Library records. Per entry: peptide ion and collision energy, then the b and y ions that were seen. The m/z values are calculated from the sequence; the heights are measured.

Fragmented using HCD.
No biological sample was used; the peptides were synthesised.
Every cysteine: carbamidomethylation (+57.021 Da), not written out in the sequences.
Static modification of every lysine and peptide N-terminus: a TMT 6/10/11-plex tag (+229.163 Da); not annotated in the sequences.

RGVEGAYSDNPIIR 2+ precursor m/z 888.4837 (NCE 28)
175.12 28 y1
288.20 4 y2
386.27 18 b1
498.34 9 y4
582.80 5 b9++
612.38 100 y5
639.82 10 b10++
671.40 17 b4
688.34 7 b11++
744.89 13 b12++
801.43 12 b13++
1105.56 11 y10
1164.58 60 b9
1278.63 7 b10
1390.70 4 y13

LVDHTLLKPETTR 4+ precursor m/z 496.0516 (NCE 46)
175.12 20 y1
276.17 3 y2
302.16 1 y5++
343.25 30 b1
347.71 19 b4++
377.21 13 y3
398.23 6 b5++
442.32 19 b2
480.79 10 y6++
506.26 3 y4
537.33 14 y7++
557.35 100 b3
593.87 10 y8++
603.31 30 y5
644.40 6 y9++
694.41 5 b4

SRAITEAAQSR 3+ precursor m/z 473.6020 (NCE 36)
175.12 50 y1
231.13 3 y4++
237.16 45 b2++
262.15 16 y2
272.67 15 b3++
317.20 3 b1
329.22 5 b4++
331.17 1 y6++
379.74 12 b5++
381.69 3 y7++
390.21 21 y3
444.26 68 b6++
461.25 58 y4
479.78 81 b7++
515.30 89 b8++
532.28 100 y5
551.80 4 y10++
579.33 63 b9++
622.84 30 b10++
661.33 47 y6
762.37 50 y7
875.46 10 y8
887.51 4 b6
946.50 8 y9
958.55 4 b7
1029.59 8 b8

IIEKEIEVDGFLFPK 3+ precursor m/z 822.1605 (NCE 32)
237.17 4 y2++
310.70 2 y3++
343.25 11 b1
376.28 10 y1
456.34 5 b2
471.82 4 b4++
473.33 100 y2
536.34 22 b5++
585.38 5 b3
592.89 19 b6++
620.40 37 y3
657.41 46 b7++
706.94 26 b8++
733.48 18 y4
764.46 86 b9++
792.97 35 b10++
866.50 60 b11++
880.55 5 y5
923.04 57 b12++
937.57 28 y6
940.55 5 y12++
996.58 29 b13++
1005.07 5 y13++
1052.60 11 y7
1061.61 12 y14++
1071.68 1 b5
1151.67 7 y8
1184.77 1 b6
1280.71 5 y9
1313.81 2 b7
1393.79 2 y10
1527.90 2 b9
1731.99 1 b11
1845.08 1 b12
1992.15 1 b13

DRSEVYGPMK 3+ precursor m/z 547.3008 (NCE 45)
251.15 11 b2++
294.67 8 b3++
302.69 9 y3++
345.20 50 b1
359.19 41 b4++
376.28 100 y1
408.72 7 b5++
490.26 9 b6++
507.32 35 y2
518.77 13 b7++
567.29 9 b8++
588.33 4 b3
604.37 23 y3
661.39 25 y4
717.37 15 b4
816.44 4 b5
824.45 6 y5
1036.53 6 b7

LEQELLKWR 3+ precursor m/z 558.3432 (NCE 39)
175.12 93 y1
343.25 42 b1
359.73 4 y3++
361.20 22 y2
416.27 13 y4++
472.30 62 b2
472.82 98 y5++
537.34 9 y6++
600.36 53 b3
601.37 58 y7++
656.92 100 b7++
665.89 49 y8++
718.46 9 y3
729.40 89 b4
749.96 47 b8++
831.54 9 y4
842.48 27 b5
944.62 4 y5
955.57 9 b6
1073.67 2 y6
1201.73 2 y7
1330.77 2 y8

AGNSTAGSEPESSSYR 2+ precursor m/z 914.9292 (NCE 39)
175.12 43 y1
301.21 39 b1
338.18 12 y2
358.23 23 b2
425.21 11 y3
472.27 32 b3
512.25 12 y4
559.30 23 b4
599.28 55 y5
660.35 36 b5
728.32 4 y6
731.39 30 b6
788.41 27 b7
825.37 100 y7
875.44 32 b8
954.42 7 y8
1004.48 80 b9
1041.45 5 y9
1098.47 23 y10
1169.51 23 y11
1230.58 12 b11
1270.55 14 y12
1357.59 14 y13
1528.65 16 y15
1654.74 7 b15

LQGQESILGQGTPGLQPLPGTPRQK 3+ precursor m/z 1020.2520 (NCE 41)
343.25 64 b1
376.28 23 y1
379.25 6 y4++
471.31 60 b2
504.33 18 y2
506.81 32 y7++
528.33 26 b3
563.35 4 y8++
611.88 22 y9++
656.39 45 b4
675.91 3 y10++
757.49 28 y4
785.44 59 b5
809.49 12 y13++
872.47 100 b6
915.56 5 y6
952.55 3 y16++
985.55 54 b7
1012.61 58 y7
1098.64 29 b8
1125.69 7 y8
1137.66 2 y20++
1155.66 13 b9
1222.75 61 y9
1283.72 7 b10
1340.74 4 b11
1350.81 6 y10
1441.78 4 b12
1463.89 2 y11
1520.91 3 y12
1617.96 10 y13

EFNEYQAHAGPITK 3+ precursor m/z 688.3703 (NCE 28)
344.23 3 y4++
359.21 2 b1
376.28 7 y1
476.79 27 y7++
506.28 1 b2
512.31 8 y8++
576.34 2 y9++
590.41 1 y3
620.32 3 b3
624.80 75 b8++
657.87 6 y10++
660.31 91 b9++
687.46 55 y4
688.83 71 b10++
744.48 100 y5
749.37 19 b4
793.89 7 b12++
815.52 49 y6
844.42 2 b13++
852.95 3 y13++
912.43 8 b5
952.58 5 y7
1023.61 2 y8
1040.49 14 b6
1111.53 37 b7

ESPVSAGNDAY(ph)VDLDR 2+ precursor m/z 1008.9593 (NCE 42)
175.12 100 y1
290.15 13 y2
359.21 77 b1
403.23 82 y3
446.24 55 b2
518.26 16 y4
543.30 7 b3
617.33 5 y5
642.37 28 b4
729.40 20 b5
800.44 8 b6
857.46 8 b7
860.35 2 y6
931.39 25 y7
971.50 6 b8
1046.42 2 y8
1086.53 14 b9
1157.56 3 b10
1160.46 2 y9
1217.48 3 y10
1288.52 3 y11
1375.55 3 y12
1571.67 2 y14

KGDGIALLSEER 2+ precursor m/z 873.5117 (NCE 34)
175.12 59 y1
304.16 65 y2
433.20 5 y3
500.81 29 b6++
520.24 12 y4
557.36 35 b7++
587.43 31 b1
613.90 24 b8++
633.32 8 y5
644.45 6 b2
657.41 16 b9++
721.93 11 b10++
746.40 7 y6
759.48 97 b3
786.46 24 b11++
816.50 7 b4
817.44 14 y7
929.58 12 b5
987.55 100 y9
1000.62 12 b6
1102.57 4 y10
1113.70 11 b7
1159.60 20 y11
1226.79 10 b8
1313.82 5 b9
1442.86 12 b10
1571.90 12 b11

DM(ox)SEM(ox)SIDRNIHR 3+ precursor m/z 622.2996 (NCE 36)
175.12 100 y1
312.18 12 y2
345.20 15 b1
348.21 58 y5++
425.26 5 y3
462.26 12 y7++
492.23 2 b2
505.78 10 y8++
539.30 10 y4
579.30 12 y9++
643.82 8 y10++
687.33 5 y11++
695.41 5 y5
708.31 8 b4
777.36 5 b11++

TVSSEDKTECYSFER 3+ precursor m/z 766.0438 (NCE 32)
175.12 50 y1
724.86 100 y9++
848.42 50 b6
983.46 25 y14++
1061.51 50 b14++